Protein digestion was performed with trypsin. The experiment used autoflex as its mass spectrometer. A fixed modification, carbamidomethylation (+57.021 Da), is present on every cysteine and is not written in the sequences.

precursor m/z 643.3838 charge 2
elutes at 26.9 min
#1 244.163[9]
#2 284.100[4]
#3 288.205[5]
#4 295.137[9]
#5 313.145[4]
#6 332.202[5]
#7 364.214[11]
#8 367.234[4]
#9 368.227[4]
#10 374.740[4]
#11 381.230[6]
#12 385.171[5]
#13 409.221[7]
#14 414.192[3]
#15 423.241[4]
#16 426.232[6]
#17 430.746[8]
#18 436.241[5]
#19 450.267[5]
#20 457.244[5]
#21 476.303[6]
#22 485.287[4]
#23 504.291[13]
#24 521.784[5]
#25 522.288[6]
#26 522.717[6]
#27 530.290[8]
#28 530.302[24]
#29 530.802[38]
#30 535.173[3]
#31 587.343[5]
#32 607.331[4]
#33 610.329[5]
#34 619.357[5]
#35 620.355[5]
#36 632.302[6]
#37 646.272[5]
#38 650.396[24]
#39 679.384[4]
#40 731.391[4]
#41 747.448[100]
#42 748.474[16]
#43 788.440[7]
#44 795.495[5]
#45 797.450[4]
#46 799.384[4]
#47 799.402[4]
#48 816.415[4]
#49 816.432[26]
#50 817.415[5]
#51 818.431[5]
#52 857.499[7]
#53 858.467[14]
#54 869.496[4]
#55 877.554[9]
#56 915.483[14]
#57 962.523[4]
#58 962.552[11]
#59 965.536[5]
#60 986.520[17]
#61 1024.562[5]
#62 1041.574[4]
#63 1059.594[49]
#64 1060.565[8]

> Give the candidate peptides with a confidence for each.
ILPSQPGLVHPK, 0.99

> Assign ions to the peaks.
244.163 y2, 367.234 int. PGLV, 381.230 y3, 426.232 int. LPSQ, 504.291 int. PGLVH, 521.784 y10-17^2+, 522.288 b5-17, 530.302 y10^2+, 650.396 y6, 747.448 y7, 858.467 y8-17, 962.552 y9, 1041.574 y10-18, 1059.594 y10